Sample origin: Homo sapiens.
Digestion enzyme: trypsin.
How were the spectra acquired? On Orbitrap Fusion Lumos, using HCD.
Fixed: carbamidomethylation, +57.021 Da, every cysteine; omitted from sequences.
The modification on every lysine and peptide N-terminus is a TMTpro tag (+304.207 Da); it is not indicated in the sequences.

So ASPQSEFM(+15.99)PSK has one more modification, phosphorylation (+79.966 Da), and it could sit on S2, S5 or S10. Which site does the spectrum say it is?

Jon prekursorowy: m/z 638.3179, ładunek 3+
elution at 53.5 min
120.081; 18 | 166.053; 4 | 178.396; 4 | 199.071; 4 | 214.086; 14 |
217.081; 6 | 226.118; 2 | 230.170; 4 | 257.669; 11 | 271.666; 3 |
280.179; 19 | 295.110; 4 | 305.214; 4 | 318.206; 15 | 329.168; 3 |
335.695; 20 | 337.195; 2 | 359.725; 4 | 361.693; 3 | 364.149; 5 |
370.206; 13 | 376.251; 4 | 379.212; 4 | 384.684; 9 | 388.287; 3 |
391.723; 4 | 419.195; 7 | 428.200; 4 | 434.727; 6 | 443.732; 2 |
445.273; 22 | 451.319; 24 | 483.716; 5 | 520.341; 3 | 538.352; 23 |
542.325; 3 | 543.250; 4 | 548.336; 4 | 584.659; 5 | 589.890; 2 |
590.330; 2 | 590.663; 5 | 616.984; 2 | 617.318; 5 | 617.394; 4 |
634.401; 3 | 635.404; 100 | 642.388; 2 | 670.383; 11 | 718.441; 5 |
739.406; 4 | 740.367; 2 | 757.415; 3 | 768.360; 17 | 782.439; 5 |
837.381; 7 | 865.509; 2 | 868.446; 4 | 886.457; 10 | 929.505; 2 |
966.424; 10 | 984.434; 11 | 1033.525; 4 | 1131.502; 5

Take b2 at 543.250 and b4 at 768.360: this evidence fits S2 and not S5. Checked against y2 at 538.352, y3 at 635.404 and b4 at 768.360: S2 fits, no fit for S10. The site turns out to be S2: AS(+79.97)PQSEFM(+15.99)PSK.

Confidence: 0.99
Fragment assignments:
- imm. F, 120.081
- int(SE-18), 199.071
- int(SE), 217.081
- int(PQ), 226.118
- int(FM(+15.99)), 295.110
- cleaved tag, 305.214
- y3(2+), 318.206
- y4-64(2+), 359.725
- int(SEF), 364.149
- b1, 376.251
- y4(2+), 391.723
- b2-98, 445.273
- y1, 451.319
- y2-18, 520.341
- y2, 538.352
- b3-98, 542.325
- b2, 543.250
- p-64(3+), 616.984
- y3-18, 617.394
- y3, 635.404
- b4-98, 670.383
- y4-64, 718.441
- a4, 740.367
- b5-98, 757.415
- b4, 768.360
- y4, 782.439
- b5-18, 837.381
- y5-64, 865.509
- b6-98, 886.457
- y5, 929.505
- b6-18, 966.424
- b6, 984.434
- b7-98, 1033.525
- b7, 1131.502